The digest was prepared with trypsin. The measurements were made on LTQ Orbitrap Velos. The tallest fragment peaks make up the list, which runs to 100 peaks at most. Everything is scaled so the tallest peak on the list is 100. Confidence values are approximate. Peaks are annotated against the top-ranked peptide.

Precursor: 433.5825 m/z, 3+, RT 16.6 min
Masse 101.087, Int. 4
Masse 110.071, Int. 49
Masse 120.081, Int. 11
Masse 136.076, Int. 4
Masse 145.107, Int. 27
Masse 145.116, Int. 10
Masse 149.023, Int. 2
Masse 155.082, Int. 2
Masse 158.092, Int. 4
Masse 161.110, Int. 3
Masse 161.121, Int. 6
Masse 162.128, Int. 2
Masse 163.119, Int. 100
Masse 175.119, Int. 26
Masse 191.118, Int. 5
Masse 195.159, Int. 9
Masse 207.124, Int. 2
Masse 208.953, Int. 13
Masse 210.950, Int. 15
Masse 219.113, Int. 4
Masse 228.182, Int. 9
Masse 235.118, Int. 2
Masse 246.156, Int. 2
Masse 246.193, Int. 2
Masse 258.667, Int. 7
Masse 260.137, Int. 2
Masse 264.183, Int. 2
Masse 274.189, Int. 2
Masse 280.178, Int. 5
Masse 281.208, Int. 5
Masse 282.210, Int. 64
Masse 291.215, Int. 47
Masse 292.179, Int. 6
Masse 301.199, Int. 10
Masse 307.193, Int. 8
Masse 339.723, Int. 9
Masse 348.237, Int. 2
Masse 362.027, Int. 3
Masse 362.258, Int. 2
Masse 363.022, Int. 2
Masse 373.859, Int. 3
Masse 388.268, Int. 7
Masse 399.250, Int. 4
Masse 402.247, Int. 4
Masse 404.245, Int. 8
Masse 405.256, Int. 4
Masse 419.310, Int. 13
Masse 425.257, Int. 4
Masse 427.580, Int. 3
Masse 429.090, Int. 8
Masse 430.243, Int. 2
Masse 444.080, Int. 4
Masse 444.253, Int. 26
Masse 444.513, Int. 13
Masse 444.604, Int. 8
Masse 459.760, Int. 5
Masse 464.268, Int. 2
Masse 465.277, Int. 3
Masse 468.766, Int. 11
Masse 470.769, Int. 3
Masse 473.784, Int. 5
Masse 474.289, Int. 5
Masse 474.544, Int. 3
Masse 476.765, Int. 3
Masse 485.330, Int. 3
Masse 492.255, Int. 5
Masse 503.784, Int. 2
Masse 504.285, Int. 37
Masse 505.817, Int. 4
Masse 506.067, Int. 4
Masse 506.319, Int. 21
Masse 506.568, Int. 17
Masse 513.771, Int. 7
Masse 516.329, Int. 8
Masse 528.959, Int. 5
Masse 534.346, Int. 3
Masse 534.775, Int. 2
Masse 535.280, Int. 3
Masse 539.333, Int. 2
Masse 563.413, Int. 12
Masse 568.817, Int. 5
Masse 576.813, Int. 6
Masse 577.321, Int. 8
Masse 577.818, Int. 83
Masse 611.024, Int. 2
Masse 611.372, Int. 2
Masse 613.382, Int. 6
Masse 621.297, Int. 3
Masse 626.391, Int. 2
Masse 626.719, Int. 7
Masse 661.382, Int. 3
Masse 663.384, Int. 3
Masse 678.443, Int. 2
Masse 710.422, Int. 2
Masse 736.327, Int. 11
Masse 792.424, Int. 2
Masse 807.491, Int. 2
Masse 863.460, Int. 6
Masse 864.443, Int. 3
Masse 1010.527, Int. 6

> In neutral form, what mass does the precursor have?
The neutral mass is 1297.726 Da, from (m/z − 1.00728) × 3.

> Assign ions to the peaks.
291.215 y1 +K[+144.1021], 563.413 y2 +K[+144.1021], 282.210 y2^2, 678.443 y3 +D, 339.723 y3^2, 404.245 y4^2 +E, 468.766 y5^2 +E, 504.285 y6^2 +A, 292.179 b1 +[+144.1021]-F, 492.255 b3 +AE, 621.297 b4 +E, 736.327 b5 +D, 274.189 y1-NH3, 459.760 y5-H2O^2, 264.183 a1, 464.268 a3, 427.580 p-H2O^3, 120.081 Imm-F, 145.107 cleaved tag

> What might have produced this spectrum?
- [+144.1021]-FAEEDK[+144.1021]K[+144.1021] (confident)

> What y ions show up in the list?
y1, y2, y3, y4, y5 and y6.